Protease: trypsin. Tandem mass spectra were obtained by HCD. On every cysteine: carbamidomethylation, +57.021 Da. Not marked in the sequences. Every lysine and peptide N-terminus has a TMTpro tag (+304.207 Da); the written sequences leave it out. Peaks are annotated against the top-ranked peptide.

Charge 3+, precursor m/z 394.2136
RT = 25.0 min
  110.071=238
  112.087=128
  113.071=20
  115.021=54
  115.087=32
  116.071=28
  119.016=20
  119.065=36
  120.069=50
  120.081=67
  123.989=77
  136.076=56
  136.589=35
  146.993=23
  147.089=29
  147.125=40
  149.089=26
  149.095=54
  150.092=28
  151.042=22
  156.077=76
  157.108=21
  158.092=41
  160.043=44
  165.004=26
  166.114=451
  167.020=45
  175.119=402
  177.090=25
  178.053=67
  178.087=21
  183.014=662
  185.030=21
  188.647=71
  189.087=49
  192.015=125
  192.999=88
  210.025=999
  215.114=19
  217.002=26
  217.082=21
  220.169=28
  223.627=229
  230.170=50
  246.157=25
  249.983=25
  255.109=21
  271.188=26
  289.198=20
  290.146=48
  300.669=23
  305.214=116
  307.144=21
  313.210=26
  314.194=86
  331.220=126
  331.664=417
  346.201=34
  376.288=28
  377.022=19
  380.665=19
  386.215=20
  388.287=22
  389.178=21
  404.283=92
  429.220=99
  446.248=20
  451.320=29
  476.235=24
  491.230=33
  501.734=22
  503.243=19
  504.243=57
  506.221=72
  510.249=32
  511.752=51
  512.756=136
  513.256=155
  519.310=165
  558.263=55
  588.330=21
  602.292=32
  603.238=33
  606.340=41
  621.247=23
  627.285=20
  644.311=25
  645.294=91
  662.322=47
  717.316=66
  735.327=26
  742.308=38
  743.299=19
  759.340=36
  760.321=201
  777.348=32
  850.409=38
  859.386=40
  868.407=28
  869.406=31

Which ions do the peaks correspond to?
175.119 -> y1+ +R | 331.220 -> y2+ +R | 166.114 -> y2++ | 446.248 -> y3+ +D | 223.627 -> y3++ | 662.322 -> y5+ +SE | 331.664 -> y5++ | 777.348 -> y6+ +D | 389.178 -> y6++ | 404.283 -> b1+ +V | 519.310 -> b2+ +D | 606.340 -> b3+ +S | 850.409 -> b5+ +ED | 157.108 -> y1-H2O+ | 158.092 -> y1-NH3+ | 313.210 -> y2-H2O+ | 314.194 -> y2-NH3+ | 429.220 -> y3-NH3+ | 215.114 -> y3-NH3++ | 558.263 -> y4-NH3+ | 644.311 -> y5-H2O+ | 645.294 -> y5-NH3+ | 759.340 -> y6-H2O+ | 760.321 -> y6-NH3+ | 380.665 -> y6-NH3++ | 588.330 -> b3-H2O+ | 376.288 -> a1+ | 112.087 -> R-NH3 immonium | 305.214 -> tag ion

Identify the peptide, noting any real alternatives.
VDSEDRR [99%]

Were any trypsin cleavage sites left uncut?
Uncut after R6; total 1.